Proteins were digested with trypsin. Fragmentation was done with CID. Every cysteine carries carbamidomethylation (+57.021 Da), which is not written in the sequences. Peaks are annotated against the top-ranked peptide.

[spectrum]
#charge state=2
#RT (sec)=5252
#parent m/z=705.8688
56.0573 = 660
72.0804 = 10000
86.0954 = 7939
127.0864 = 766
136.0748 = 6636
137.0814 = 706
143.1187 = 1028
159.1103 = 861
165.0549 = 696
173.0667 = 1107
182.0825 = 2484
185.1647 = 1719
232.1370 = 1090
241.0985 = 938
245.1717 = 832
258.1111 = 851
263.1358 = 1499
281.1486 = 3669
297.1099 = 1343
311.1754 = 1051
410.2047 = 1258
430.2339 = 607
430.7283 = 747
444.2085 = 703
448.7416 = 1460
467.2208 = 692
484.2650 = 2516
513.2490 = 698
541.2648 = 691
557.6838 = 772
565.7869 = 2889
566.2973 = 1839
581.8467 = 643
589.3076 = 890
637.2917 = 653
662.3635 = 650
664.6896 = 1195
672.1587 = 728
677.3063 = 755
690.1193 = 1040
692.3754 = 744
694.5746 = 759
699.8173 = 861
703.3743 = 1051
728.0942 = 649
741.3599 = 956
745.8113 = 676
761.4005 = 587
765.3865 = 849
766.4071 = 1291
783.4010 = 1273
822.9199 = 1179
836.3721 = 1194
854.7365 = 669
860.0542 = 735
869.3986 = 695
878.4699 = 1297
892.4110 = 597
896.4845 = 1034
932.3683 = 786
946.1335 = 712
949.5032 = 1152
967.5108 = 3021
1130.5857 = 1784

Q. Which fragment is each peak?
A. 72.0804: imm(V) | 86.0954: imm(L/I) | 136.0748: imm(Y) | 281.1486: y2 | 967.5108: b10 | 182.0825: y1 | 1130.5857: b11 | 878.4699: b9-18 | 783.4010: b8 | 410.2047: b4-18 | 949.5032: b10-18 | 896.4845: b9 | 258.1111: b2 | 765.3865: b8-18 | 444.2085: y3 | 467.2208: b5-18

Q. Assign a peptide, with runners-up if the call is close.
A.
  EQGIGGQIIAYVY - secure